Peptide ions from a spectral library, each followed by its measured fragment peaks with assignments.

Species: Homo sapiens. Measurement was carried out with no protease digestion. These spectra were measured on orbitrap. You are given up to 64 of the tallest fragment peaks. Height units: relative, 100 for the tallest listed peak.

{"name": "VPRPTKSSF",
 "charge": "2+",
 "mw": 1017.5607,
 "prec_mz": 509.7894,
 "peaks": {"72.079": [22, "immonium V"], "84.045": 2, "84.081": [13, "immonium K-NH3"], "86.097": 11, "102.055": 2, "110.071": 4, "112.086": [1, "immonium R-NH3"], "120.081": [10, "immonium F"], "129.102": 12, "132.102": 1, "136.075": 11, "147.077": [3, "int SS-CO"], "165.054": 2, "166.086": [14, "y_1"], "169.134": [2, "a_2"], "171.113": 2, "173.129": 1, "175.071": [7, "int SS"], "182.081": 5, "201.123": 2, "207.113": 2, "235.108": [2, "y_2-H2O"], "235.144": 2, "253.118": [13, "y_2"], "254.160": [2, "int PR"], "290.681": 2, "304.129": 2, "322.141": [1, "y_3-H2O"], "340.215": [3, "b_6^2"], "353.229": [5, "b_3"], "368.715": 1, "386.718": 2, "397.740": 2, "409.240": 1, "436.755": 1, "451.742": [3, "y_8-NH3^2"], "478.282": 1, "501.278": [2, "precursor-NH3^2"], "551.332": [4, "b_5"], "568.356": 7, "580.354": [5, "int PRPTK"], "666.346": [3, "y_6"], "667.372": 2, "679.424": [28, "b_6"], "730.436": 11, "736.417": 1, "748.443": [16, "b_7-H2O"], "754.421": 8, "766.451": [19, "b_7"], "822.445": [2, "y_7"], "835.473": [7, "b_8-H2O"], "853.490": [17, "b_8"], "871.494": 22, "919.495": [36, "y_8"], "972.563": 4, "982.544": 6, "1000.557": 12, "1018.569": [100, "precursor"]}}
Chance of being right: 99%